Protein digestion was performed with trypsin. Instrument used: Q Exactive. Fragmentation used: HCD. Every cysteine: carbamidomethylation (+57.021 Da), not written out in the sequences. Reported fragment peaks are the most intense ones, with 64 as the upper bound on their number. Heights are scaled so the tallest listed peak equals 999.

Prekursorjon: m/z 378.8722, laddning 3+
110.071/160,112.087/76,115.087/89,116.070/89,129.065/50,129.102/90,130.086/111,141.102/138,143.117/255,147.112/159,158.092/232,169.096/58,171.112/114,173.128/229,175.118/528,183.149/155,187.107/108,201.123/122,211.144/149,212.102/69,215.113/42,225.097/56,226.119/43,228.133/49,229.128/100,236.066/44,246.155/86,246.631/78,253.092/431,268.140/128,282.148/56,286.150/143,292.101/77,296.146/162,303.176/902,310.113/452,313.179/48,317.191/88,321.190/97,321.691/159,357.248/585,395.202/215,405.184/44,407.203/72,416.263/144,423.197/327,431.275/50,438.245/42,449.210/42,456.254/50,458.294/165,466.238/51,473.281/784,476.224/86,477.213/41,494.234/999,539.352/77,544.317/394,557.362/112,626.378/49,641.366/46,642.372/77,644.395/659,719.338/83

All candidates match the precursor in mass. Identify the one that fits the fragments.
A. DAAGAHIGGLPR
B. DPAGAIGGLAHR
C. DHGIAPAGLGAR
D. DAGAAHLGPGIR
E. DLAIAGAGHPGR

The peptide is DHGIAPAGLGAR (C). The number of matched b and y ions is 1 for A, 1 for B, 15 for C, 1 for D and 1 for E.

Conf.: 0.99
What each peak is: 175.12 [y1], 246.16 [y2], 303.18 [y3], 416.26 [y4], 473.28 [y5], 544.32 [y6], 641.37 [y7], 321.19 [y7^2], 253.09 [b2], 310.11 [b3], 423.20 [b4], 212.10 [b4^2], 494.23 [b5], 296.15 [b6^2], 719.34 [b8], 158.09 [y1-NH3], 229.13 [y2-NH3], 286.15 [y3-NH3], 456.25 [y5-NH3], 292.10 [b3-H2O], 405.18 [b4-H2O], 476.22 [b5-H2O], 225.10 [a2], 395.20 [a4], 466.24 [a5], 129.07 [AG internal], 141.10 [AP-CO internal], 143.12 [GI-CO internal], 169.10 [AP internal], 171.11 [GI internal], 226.12 [PAG internal], 228.13 [GLG internal], 110.07 [H immonium], 112.09 [R-NH3 immonium]